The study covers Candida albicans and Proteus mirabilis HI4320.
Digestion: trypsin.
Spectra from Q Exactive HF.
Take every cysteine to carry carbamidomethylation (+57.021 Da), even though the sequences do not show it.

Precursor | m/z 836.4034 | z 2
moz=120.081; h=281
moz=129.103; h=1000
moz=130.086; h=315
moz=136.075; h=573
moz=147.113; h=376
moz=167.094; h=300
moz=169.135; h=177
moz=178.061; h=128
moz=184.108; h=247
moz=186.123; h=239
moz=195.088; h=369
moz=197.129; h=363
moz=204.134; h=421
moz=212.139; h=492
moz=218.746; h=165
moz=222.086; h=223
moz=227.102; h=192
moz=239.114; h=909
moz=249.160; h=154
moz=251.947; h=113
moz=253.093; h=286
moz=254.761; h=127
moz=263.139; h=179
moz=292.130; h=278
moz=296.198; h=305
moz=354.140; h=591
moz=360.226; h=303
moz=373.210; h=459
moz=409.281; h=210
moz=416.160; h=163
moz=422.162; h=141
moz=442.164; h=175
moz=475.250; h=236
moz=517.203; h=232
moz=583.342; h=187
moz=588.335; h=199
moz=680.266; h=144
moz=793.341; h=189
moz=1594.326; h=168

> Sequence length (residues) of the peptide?
Length: 14 residues.

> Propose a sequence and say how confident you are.
1. THDYYLYQLDGVGK	99%

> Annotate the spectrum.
{"147.11": "y1+", "204.13": "y2+", "360.23": "y4+", "475.25": "y5+", "588.34": "y6+", "239.11": "b2+", "354.14": "b3+", "517.20": "b4+", "680.27": "b5+", "793.34": "b6+", "129.10": "y1-H2O+", "130.09": "y1-NH3+", "186.12": "y2-H2O+", "442.16": "internal DYY", "136.08": "immonium Y"}

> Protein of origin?
Oxidoreductase, Fe-S subunit (PMI0067, B4EU04, Proteus mirabilis), residues 193 to 206.

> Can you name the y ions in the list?
y1, y2, y4, y5 and y6.